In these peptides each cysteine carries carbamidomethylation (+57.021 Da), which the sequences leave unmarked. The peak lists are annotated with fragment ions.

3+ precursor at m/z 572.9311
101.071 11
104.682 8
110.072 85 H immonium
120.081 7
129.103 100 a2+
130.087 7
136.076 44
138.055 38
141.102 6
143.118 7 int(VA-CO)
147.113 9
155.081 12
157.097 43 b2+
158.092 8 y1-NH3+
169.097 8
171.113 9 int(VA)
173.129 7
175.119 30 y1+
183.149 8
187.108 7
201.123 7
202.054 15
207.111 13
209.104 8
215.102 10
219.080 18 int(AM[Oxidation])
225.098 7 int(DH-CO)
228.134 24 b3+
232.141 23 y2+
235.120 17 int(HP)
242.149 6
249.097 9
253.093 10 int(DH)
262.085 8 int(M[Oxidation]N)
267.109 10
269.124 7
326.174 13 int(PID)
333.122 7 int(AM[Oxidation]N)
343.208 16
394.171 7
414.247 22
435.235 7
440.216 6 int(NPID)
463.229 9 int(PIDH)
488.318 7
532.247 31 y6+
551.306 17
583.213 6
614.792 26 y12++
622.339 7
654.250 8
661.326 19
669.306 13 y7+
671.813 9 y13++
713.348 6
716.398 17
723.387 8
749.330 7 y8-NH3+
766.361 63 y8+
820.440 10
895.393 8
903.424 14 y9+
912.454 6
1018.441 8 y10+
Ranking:
1. GVAM[Oxidation]NPIDHPHGGGEGR (secure)
Theoretical neutral mass: 1715.7798 Da
Intensity explained: 58%
Cleavages seen: 11 of 16
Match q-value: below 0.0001
Source protein: Large ribosomal subunit protein uL2 (rplB, Q7WRC2)
Species: Bordetella bronchiseptica
Measured neutral mass: 1715.771 Da
Order taken from the database: G1-V2, P6-I7, G12-E15

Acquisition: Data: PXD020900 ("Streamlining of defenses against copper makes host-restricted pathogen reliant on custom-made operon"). This sample is of Bordetella bronchiseptica origin. The sample: material: cells; medium: Stainer-Scholte medium. Enzyme used for proteolysis: trypsin. MS used: Q Exactive.